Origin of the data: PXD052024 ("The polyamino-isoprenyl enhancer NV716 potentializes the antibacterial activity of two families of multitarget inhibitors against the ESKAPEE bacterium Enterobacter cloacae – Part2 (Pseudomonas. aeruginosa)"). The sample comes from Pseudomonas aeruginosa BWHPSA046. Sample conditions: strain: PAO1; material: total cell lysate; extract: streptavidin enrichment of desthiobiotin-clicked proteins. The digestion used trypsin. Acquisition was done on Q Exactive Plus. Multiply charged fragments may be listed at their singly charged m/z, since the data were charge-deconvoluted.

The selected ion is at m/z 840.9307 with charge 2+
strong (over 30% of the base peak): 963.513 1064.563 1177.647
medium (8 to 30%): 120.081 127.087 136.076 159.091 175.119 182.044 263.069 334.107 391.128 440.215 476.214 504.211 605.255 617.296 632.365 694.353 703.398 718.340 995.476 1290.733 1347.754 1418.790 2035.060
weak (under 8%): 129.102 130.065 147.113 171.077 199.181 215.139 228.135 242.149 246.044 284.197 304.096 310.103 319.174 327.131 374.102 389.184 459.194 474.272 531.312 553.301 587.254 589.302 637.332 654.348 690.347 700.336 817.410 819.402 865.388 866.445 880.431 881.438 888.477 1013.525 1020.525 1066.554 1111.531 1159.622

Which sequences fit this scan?
1) DM(ox)AGLLTPYATGDLVK: 99%

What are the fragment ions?
129.102: y(1)-H2O, 136.076: imm(Y), 147.113: y(1), 215.139: int. LT, 242.149: int. AGL, 263.069: b(2), 284.197: int. GLL, 327.131: b(4)-CH4SO, 334.107: b(3), 389.184: int. M(ox)AGL, 391.128: b(4), 440.215: b(5)-CH4SO, 476.214: a(5), 504.211: b(5), 531.312: y(5), 553.301: b(6)-CH4SO, 589.302: a(6), 605.255: int. PYATGD, 617.296: b(6), 632.365: y(6), 654.348: b(7)-CH4SO, 690.347: a(7), 700.336: b(7)-H2O, 703.398: y(7), 718.340: b(7), 963.513: y(9), 1064.563: y(10), 1159.622: y(11)-H2O, 1177.647: y(11), 1290.733: y(12), 1347.754: y(13), 1418.790: y(14)

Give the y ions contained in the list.
y1, y5, y6, y7, y9, y10, y11, y12, y13 and y14.

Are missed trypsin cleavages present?
None were missed.

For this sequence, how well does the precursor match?
The theoretical value, m/z 840.9293, yields a relative error of +1.7 ppm.